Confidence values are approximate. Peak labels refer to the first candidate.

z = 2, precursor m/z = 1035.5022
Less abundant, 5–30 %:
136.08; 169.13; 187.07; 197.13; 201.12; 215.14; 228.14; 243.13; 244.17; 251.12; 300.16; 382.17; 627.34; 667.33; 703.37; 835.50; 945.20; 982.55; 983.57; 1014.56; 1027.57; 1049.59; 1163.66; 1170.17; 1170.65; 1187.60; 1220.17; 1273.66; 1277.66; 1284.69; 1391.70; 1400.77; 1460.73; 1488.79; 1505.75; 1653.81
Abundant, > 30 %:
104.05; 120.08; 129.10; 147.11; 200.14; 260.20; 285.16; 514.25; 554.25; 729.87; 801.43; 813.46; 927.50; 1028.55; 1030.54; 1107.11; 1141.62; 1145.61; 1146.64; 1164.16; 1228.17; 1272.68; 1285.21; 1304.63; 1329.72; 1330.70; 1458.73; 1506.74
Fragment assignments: imm. M 104.05; imm. F 120.08; y1-H2O+ 129.10; imm. Y 136.08; y1+ 147.11; y2+ 260.20; y7+ 835.50; y8+ 982.55; y9+ 1145.61; y11+ 1391.70; y12+ 1505.75
Hits: {"SGTTAFNDMYFFLDSIIK": "90%"}
Modified residues: none
Elemental formula: C96H140N20O29S
Calculated monoisotopic mass: 2068.9816 Da
Share of listed intensity explained: 20%
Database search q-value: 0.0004
Precursor neutral mass: 2068.990 Da

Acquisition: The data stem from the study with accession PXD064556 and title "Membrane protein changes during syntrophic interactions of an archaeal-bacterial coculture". The study covers Nitratidesulfovibrio vulgaris str. Hildenborough and Methanococcus maripaludis S2. Recorded for this sample: treatment: monoculture; material: whole cells; medium: CCMA medium, anaerobic, 37 °C; time: stationary phase. The sample was digested using trypsin. Spectra were recorded on Orbitrap Exploris 480 using HCD fragmentation.